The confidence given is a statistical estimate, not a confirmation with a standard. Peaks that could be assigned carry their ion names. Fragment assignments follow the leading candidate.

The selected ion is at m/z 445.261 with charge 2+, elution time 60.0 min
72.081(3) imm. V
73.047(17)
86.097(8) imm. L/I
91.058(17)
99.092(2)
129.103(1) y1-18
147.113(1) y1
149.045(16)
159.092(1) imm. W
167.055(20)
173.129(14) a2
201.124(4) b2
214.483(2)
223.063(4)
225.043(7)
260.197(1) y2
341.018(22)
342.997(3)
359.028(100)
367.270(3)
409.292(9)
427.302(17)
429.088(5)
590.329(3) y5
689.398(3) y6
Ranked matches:
1. SLVGSWLK - 0.90
Chemical formula: C42H68N10O11
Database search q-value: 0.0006
Measured neutral mass: 888.507 Da
Stretches of unproven order: S1-L2, G4-W6

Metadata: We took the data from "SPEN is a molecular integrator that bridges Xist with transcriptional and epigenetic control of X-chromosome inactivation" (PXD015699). The analysed material came from Mus musculus. Recorded for this sample: material: nuclear extract; extract: GFP-trap immunoprecipitate. Cleaved with trypsin. Acquisition details: instrument Q Exactive HF-X, fragmentation HCD.